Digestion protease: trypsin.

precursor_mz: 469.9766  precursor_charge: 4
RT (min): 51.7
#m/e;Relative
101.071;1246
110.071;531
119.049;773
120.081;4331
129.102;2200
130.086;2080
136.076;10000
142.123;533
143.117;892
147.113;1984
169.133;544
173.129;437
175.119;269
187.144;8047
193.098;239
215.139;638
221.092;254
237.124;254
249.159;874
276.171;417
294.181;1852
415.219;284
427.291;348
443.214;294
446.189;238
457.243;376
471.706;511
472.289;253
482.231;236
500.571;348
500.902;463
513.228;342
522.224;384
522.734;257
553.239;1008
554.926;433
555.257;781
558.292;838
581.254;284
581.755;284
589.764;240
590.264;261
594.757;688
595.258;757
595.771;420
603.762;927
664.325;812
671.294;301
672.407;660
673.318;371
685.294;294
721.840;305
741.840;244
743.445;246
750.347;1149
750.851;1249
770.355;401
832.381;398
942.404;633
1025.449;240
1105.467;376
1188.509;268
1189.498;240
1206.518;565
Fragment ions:
147.11	y1 +K
294.18	y2 +F
457.24	y3 +Y
558.29	y4 +T
673.32	y5 +D
664.33	y10^2+
443.21	y10^3+
721.84	y11^2+ +D
750.35	y12^2+ +G
500.57	y12^3+
554.93	y13^3+ +Y
215.14	b2 +TL
129.10	y1-H2O
130.09	y1-NH3
276.17	y2-H2O
741.84	y12-NH3^2+
187.14	a2
193.10	int YG-CO
221.09	int YG
110.07	imm(H)
120.08	imm(F)
136.08	imm(Y)
500.90	y12^3+ iso1
555.26	y13^3+ iso1
750.85	y12^2+ iso1
Possible sequences:
#1 TLYGDHDRFVDTYFK | 0.99
Mods: none
Chemical formula: C87H121N21O26
Calculated monoisotopic mass: 1875.8792 Da
Error: -1.0 ppm
Explained intensity: 69%